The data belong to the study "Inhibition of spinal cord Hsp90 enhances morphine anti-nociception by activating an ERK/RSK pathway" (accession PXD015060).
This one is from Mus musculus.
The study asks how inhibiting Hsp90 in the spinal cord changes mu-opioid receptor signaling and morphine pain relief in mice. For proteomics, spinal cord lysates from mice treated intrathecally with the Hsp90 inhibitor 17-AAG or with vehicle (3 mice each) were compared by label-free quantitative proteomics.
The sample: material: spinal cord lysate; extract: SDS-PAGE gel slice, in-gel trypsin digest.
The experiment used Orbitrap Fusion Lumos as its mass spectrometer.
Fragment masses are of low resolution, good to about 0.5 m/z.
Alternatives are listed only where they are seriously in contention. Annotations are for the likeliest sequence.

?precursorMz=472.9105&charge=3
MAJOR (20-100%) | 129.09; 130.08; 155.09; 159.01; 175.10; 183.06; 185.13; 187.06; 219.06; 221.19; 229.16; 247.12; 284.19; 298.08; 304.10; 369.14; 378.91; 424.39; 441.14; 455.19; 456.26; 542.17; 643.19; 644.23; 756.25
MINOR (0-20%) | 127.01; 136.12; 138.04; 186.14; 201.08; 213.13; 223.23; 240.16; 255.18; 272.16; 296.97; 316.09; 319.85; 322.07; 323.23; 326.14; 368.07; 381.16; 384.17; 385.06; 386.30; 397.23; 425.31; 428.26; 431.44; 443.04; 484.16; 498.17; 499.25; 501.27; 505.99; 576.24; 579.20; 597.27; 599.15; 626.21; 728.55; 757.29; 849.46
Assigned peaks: {"175.10": "y1 +R", "304.10": "y2 +E", "441.14": "y3 +H", "221.19": "y3++", "542.17": "y4 +T", "643.19": "y5 +T", "756.25": "y6 +L", "428.26": "y7++ +V", "247.12": "b2 +M(+15.99)V", "219.06": "a2", "322.07": "y5++ or b6-H2O++", "378.91": "y6++ or b7-H2O++", "644.23": "y5 isotope", "757.29": "y6 isotope"}
Top candidate: M(+15.99)VLDSVLTTHER 99%
Formula: C59H101N17O21S | Precursor mass error: +1.3 ppm | Intensity explained: 35% | Taxon: Mus musculus | Neutral mass: 1415.710 Da | Stretches of unproven order: M1-V2, L3-S5